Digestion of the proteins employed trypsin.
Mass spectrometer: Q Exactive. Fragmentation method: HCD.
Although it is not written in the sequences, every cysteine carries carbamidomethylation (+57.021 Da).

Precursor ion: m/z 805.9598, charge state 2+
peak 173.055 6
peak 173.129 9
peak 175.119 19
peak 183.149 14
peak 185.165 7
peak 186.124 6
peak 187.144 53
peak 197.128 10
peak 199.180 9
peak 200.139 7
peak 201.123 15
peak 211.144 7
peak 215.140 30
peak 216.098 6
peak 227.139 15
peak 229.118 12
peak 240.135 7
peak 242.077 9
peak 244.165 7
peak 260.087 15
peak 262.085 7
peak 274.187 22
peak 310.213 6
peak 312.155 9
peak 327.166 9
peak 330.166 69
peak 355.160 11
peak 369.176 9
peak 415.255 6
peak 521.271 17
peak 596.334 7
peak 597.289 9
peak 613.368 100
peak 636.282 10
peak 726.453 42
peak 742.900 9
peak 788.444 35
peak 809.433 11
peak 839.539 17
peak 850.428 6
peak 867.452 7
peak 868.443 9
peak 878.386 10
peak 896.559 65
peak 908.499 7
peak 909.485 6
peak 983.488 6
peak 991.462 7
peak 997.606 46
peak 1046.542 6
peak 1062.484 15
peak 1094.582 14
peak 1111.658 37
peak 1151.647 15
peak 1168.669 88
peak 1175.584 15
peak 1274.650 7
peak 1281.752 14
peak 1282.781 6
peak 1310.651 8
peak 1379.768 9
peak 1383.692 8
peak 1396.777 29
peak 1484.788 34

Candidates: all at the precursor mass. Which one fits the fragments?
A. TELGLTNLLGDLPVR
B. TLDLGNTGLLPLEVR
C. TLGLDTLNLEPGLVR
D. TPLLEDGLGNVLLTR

B
Matches (b and y ions) = 2 for A, 13 for B, 5 for C and 1 for D.

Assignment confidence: high
Labelled peaks:
175.119  y1
274.187  y2
613.368  y5
726.453  y6
839.539  y7
896.559  y8
997.606  y9
1111.658  y10
1168.669  y11
1281.752  y12
1396.777  y13
215.140  b2
330.166  b3
1151.647  y11-NH3
197.128  b2-H2O
312.155  b3-H2O
597.289  b6-NH3
867.452  b9-H2O
868.443  b9-NH3
187.144  a2
183.149  internal LP-CO
201.123  internal LD-CO
211.144  internal LP
216.098  internal NT
229.118  internal LD